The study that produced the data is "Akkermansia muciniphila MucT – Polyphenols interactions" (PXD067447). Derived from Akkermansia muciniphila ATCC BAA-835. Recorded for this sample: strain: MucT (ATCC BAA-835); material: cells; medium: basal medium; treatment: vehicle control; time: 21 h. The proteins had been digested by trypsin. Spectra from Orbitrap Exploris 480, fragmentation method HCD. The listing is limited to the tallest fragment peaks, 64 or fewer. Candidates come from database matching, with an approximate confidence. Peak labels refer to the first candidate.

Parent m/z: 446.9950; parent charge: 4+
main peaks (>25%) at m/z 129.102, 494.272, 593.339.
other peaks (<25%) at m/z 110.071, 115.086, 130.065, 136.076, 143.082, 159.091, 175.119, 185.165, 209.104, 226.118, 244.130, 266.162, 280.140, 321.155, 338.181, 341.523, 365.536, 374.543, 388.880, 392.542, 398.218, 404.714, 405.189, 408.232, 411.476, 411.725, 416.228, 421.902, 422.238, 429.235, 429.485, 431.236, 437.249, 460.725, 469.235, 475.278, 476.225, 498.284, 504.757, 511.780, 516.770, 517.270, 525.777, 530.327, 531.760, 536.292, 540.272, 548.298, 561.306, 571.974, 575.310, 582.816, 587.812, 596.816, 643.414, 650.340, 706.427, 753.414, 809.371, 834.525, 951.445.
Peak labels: 494.272 (y4); 593.339 (y5); 338.181 (y2); 540.272 (b9²⁺); 115.086 (a2); 548.298 (y13³⁺); 110.071 (immonium H); 437.249 (y3); 706.427 (y6); 411.476 (y13⁴⁺); 175.119 (y1); 476.225 (b8²⁺); 596.816 (b10²⁺); 429.235 (y14⁴⁺); 159.091 (immonium W); 951.445 (b8); 280.140 (b3); 143.082 (b2); 321.155 (y2-NH3); 753.414 (y12²⁺); 398.218 (b10³⁺); 531.760 (b9-NH3²⁺); 411.725 (y13⁴⁺ M+1); 244.130 (internal DK); 834.525 (y7); 266.162 (internal HK); 408.232 (b4); 587.812 (b10-H2O²⁺); 209.104 (internal AH); 136.076 (immonium Y); 429.485 (y14⁴⁺ M+1); 431.236 (b11³⁺); 536.292 (b5); 475.278 (y8²⁺); 650.340 (b6); 571.974 (y14³⁺)
First choice: AAHKQNWDKIVGVYR
P(correct): 0.99
Close rivals: none
Modifications: none | Monoisotopic mass: 1783.9482 Da | Precursor mass error: +1.5 ppm | Explained intensity: 69% | Bond coverage: 14 of 14 | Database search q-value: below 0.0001 | From protein: 30S ribosomal protein S1 (Amuc_0247, B2UME1) | Organism: Akkermansia muciniphila | Observed mass: 1783.951 Da | Residues whose order the peaks leave open: none